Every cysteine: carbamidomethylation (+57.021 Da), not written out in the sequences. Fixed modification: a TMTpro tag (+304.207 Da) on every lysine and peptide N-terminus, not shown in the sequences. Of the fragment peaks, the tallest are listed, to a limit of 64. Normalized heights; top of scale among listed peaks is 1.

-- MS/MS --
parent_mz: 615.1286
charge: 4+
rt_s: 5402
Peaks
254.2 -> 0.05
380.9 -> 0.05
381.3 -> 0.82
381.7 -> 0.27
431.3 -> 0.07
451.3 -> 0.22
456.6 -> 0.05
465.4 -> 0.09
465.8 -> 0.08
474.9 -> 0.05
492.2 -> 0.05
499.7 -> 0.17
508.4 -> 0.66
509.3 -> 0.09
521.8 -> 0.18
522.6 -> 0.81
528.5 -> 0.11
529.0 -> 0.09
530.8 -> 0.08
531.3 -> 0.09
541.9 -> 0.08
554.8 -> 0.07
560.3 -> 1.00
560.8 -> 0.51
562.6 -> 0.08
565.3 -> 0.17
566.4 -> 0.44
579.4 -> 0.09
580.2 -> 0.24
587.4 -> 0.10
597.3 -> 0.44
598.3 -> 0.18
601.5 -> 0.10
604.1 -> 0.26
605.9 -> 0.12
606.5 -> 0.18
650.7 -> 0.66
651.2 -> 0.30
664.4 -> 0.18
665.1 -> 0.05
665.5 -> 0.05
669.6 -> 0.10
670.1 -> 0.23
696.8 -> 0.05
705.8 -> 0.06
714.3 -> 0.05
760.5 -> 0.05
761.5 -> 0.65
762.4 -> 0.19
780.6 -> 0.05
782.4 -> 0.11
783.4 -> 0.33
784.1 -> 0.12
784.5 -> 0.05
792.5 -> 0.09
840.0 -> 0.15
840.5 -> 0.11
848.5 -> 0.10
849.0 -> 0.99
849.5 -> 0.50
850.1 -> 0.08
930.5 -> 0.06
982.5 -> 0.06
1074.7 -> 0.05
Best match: M(ox)KVSALLESLPGVGK
Reliability: 99%
Molecular formula: C92[13C]21H196N20[15N]6O30S
Precursor mass error: -0.2 ppm
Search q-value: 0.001
Measured neutral mass: 2456.485 Da
Fragment ions:
y5^2+ 381.3
y1 451.3
y2 508.4
y2 isotope 509.3
y4 664.4
y14^3+ 669.6
y5 761.5
y5 isotope 762.4
b9^2+ 792.5
b10-18^2+ 840.0
b10^2+ 849.0

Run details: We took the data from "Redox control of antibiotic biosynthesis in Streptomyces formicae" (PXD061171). The analysed material came from Streptomyces formicae. Recorded for this sample: material: whole-cell biomass; medium: SFM agar; time: 5 days growth. The proteins underwent trypsin digestion. Acquisition: CID on Orbitrap Eclipse. Fragment tolerance: 0.5 m/z.